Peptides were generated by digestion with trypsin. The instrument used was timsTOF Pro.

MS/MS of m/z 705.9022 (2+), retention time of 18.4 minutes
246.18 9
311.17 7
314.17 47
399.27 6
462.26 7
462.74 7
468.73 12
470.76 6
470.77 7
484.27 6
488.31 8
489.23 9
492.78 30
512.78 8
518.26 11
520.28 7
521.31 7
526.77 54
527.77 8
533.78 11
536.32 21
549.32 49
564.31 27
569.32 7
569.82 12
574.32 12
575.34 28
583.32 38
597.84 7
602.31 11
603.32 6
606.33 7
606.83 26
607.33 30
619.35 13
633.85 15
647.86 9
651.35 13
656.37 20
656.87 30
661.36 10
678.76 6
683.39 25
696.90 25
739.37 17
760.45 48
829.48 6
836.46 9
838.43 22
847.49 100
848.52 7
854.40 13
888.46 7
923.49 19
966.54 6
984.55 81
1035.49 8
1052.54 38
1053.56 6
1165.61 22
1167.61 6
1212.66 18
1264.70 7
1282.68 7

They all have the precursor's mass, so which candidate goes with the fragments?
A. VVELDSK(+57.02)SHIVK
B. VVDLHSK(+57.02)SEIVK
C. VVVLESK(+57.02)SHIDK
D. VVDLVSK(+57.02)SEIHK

It's B: VVDLHSK(+57.02)SEIVK. The b and y ion matches total 9 for A, 22 for B, 5 for C and 9 for D.

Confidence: fairly confident
Peak labels:
847.49,y(7)
984.55,y(8)
526.77,b(9)^2
549.32,y(9)^2
760.45,y(6)
314.17,b(3)
583.32,b(10)^2
1052.54,b(9)
656.87,y(11)^2+i
607.33,y(10)^2+i
492.78,y(8)^2
575.34,y(5)
564.31,b(5)
606.83,y(10)^2
696.90,prec-18^2
1165.61,b(10)
536.32,a(5)
656.37,y(11)^2
923.49,b(8)
1212.66,y(10)
651.35,b(6)
518.26,b(9)-17^2
489.23,internal-SK(+57.02)SE
836.46,b(7)
647.86,y(11)-17^2
246.18,y(2)
488.31,y(4)
462.26,b(8)^2
597.84,y(10)-18^2
1264.70,b(11)
829.48,y(7)-18
966.54,y(8)-18
484.27,y(8)-17^2